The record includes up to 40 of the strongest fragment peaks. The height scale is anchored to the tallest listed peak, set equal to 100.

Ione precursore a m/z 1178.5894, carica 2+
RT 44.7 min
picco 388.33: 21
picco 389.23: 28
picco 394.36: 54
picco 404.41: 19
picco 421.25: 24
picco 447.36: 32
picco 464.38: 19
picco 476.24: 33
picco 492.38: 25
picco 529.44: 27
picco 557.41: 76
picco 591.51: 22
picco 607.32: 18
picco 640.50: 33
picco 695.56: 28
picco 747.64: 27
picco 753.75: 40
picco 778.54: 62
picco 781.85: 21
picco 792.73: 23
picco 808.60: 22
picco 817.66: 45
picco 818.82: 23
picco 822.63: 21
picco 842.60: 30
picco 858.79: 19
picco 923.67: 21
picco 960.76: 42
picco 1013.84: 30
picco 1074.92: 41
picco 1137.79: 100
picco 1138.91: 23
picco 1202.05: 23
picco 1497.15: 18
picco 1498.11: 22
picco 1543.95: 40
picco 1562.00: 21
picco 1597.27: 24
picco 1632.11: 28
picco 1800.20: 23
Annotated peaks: y11 1137.79, b6 557.41, b9-H2O 778.54, y14-NH3 1543.95, y8 842.60, y15 1632.11, y7 695.56, a6 529.44, y17 1800.20, y11 M+1 1138.91, y9-H2O 923.67, y4 404.41
Interpretation: VDSTPGPAAYM(+15.99)LPVVM(+15.99)GPHTVGK, 0.90
Modifications: oxidation on M11 and oxidation on M16
Mass error: +1.7 ppm
Share of listed intensity explained: 38%
Protein: Ciliary microtubule associated protein 1A (Cimap1a, Q920N1)
Species: Mus musculus
Neutral mass: 2355.164 Da
Residues whose order the peaks leave open: V1-G6, P7-A8, A9-L12, P13-V15, G17-H19, T20-K23

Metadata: Sample species: Mus musculus. The study asks how loss of protamine 2 causes secondary sperm defects in mice. Epididymal sperm proteomes of Prm2-deficient, heterozygous and wild-type males were compared by label-free quantitative proteomics. Digestion: trypsin. Acquisition: CID on LTQ Orbitrap Elite. Fragment m/z values are accurate only to about 0.5.